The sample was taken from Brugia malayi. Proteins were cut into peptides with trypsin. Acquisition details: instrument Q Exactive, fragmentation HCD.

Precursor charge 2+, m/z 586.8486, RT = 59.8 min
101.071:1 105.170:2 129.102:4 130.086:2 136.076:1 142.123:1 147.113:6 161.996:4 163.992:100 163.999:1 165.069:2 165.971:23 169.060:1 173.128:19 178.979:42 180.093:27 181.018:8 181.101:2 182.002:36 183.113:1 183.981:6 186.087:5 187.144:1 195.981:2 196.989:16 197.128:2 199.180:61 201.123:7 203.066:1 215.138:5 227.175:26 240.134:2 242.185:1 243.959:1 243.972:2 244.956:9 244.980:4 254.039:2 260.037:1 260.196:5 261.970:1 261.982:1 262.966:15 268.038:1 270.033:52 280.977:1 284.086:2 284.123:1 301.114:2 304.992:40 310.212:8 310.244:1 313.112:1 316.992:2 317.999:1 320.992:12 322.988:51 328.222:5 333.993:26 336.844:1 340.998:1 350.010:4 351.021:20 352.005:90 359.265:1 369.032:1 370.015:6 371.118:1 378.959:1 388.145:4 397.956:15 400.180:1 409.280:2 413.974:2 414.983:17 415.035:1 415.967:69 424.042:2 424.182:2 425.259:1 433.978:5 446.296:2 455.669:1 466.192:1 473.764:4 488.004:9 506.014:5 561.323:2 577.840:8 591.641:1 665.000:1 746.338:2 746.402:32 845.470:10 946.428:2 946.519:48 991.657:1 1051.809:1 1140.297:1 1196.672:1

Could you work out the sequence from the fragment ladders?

With m/z 586.8486 and charge 2+, the precursor has a neutral mass of 1171.683 Da.

With water plus a proton (19.018) as the starting point, the y ladder from the C-terminus reads:
y1 147.113: +128.095 = K
y2 260.196: +113.083 = L/I
y3 359.265: +99.069 = V
y4 446.296: +87.031 = S
y5 561.323: +115.027 = D
y7 746.402: +185.079 = perhaps A + N, or G + Q (order unknown)
y8 845.470: +99.068 = V
y9 946.519: +101.049 = T
Final y -> MH+: 226.17 = a mass that would fit L/I + L/I

b series, reading in from the N-terminus, initial value a proton (1.007):
b2 227.175: +226.168 = a mass that would fit L/I + L/I
b3 328.222: +101.047 = T

So far the sequence reads [226.168]TV[185.079]DSVLK, with masses in place of the unread parts. Read L as L or I.

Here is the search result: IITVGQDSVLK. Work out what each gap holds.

226.168 = II (calculated 226.168)
185.079 = GQ (calculated 185.080)
Peptide mass: 1171.681 Da (calculated).

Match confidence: 99%
Peak annotations:
* 147.113 = y1+
* 260.196 = y2+
* 359.265 = y3+
* 446.296 = y4+
* 561.323 = y5+
* 746.402 = y7+
* 845.470 = y8+
* 946.519 = y9+
* 473.764 = y9++
* 227.175 = b2+
* 328.222 = b3+
* 129.102 = y1-H2O+
* 130.086 = y1-NH3+
* 242.185 = y2-H2O+
* 310.212 = b3-H2O+
* 409.280 = b4-H2O+
* 199.180 = a2+
* 577.840 = prec-H2O++
* 301.114 = internal GQD
* 388.145 = internal GQDS
* 400.180 = internal VGQD
* 101.071 = imm. Q